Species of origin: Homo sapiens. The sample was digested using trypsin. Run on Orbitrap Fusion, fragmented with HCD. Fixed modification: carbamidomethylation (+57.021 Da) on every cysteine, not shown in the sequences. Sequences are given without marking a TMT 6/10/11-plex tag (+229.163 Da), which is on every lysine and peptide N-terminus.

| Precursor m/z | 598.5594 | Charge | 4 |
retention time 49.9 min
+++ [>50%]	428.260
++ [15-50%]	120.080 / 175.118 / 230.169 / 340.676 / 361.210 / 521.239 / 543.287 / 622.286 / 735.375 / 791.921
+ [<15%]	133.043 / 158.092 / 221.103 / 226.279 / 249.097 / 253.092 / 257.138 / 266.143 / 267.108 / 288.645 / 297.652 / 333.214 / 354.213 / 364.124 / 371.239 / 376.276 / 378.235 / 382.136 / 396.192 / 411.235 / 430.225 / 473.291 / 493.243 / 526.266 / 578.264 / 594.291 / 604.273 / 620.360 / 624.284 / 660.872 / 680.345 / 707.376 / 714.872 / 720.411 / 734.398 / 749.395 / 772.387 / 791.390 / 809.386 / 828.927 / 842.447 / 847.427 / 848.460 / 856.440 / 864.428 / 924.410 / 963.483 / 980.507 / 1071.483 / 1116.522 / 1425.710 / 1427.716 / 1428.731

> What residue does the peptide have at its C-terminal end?
R (arginine).

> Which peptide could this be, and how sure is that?
MCTLIDKFDEHDGPVR (confidence 99%)

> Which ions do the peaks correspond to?
120.080 imm(F); 133.043 imm(C(cam)); 158.092 y(1)-NH3; 175.118 y(1); 230.169 intact tag; 249.097 int. EH-H2O; 253.092 int. HD; 267.108 int. EH; 333.214 a(1); 340.676 y(6)++; 354.213 y(3)-NH3; 361.210 b(1); 364.124 int. DEH-H2O; 371.239 y(3); 382.136 int. DEH; 396.192 y(7)-H2O++; 411.235 y(4)-NH3; 428.260 y(4); 473.291 int. DK; 493.243 a(2); 521.239 b(2); 526.266 y(5)-NH3; 543.287 y(5); 594.291 a(3); 604.273 b(3)-H2O; 620.360 int. DKF; 622.286 b(3); 660.872 b(7)++; 680.345 y(6); 707.376 a(4); 714.872 y(10)++; 735.375 b(4); 772.387 y(11)++; 791.921 b(9)++; 809.386 y(7); 828.927 y(12)++; 848.460 b(5); 856.440 b(10)++; 924.410 y(8); 963.483 b(6); 1071.483 y(9); 1428.731 y(10)

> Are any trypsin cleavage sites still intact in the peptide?
It contains 1, located after K7.

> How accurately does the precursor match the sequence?
Against the calculated m/z of 598.5605, the error is -1.8 ppm.